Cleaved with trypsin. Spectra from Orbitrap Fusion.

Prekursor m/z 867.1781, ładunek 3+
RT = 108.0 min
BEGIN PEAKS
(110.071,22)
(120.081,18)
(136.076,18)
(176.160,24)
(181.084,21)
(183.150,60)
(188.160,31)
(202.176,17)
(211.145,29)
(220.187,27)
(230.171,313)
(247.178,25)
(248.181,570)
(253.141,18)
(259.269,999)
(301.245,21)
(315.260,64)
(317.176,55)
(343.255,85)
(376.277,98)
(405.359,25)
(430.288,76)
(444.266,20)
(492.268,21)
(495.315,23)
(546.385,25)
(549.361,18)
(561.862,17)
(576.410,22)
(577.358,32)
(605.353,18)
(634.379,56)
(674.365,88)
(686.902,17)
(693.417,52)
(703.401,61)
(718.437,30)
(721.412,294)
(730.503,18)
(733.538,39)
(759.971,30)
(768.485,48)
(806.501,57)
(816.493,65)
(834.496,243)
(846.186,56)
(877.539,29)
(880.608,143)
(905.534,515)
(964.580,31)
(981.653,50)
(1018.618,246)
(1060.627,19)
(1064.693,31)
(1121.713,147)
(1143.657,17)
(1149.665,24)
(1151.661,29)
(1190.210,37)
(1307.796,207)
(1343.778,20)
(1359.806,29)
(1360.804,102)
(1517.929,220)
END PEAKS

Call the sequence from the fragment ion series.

The uncharged mass of the precursor at m/z 867.1781 (3+) is 2598.512 Da.

y series read C-terminus first; origin at water plus a proton (19.018):
y1 376.277: +357.259 = K(+229.16)
y2 733.538: +357.261 = K(+229.16)
y3 880.608: +147.070 = F
y4 981.653: +101.045 = T
Spacing between the final y ion and MH+: 1617.87 = an unassigned stretch

Take a proton (1.007) as the start and read the b series from the N-terminus:
b1 343.255: +342.248 = L/I with the terminal +229.16
b2 430.288: +87.033 = S
b3 577.358: +147.070 = F
b4 634.379: +57.021 = G
b5 721.412: +87.033 = S
b6 834.496: +113.084 = L/I
b7 905.534: +71.038 = A
b8 1018.618: +113.084 = L/I

The complement of y 981.653 lies 600.26 from b 1018.618: an unassigned stretch

From these steps alone: (+229.16)-LSFGSLAL[gap 600.26]TFK(+229.16)K(+229.16). L stands for leucine or isoleucine, which have the same mass.

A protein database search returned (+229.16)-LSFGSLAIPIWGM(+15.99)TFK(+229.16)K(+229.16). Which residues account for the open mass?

PIWGM(+15.99) weighs 600.273, for the gap of 600.26.
Peptide mass: 2598.522 Da (calculated).

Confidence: 99%
Peak assignments: 905.534 b7 | 230.171 whole tag | 721.412 b5 | 1018.618 b8 | 834.496 b6 | 1517.929 y9-CH4SO | 1307.796 y7-CH4SO | 1121.713 y6-CH4SO | 880.608 y3 | 376.277 y1 | 343.255 b1 | 430.288 b2 | 816.493 b6-H2O | 315.260 a1 | 703.401 b5-H2O | 806.501 a6 | 634.379 b4 | 693.417 a5 | 981.653 y4 | 733.538 y2 | 577.358 b3 | 1064.693 y5-CH4SO | 877.539 a7 | 549.361 a3 | 120.081 imm. F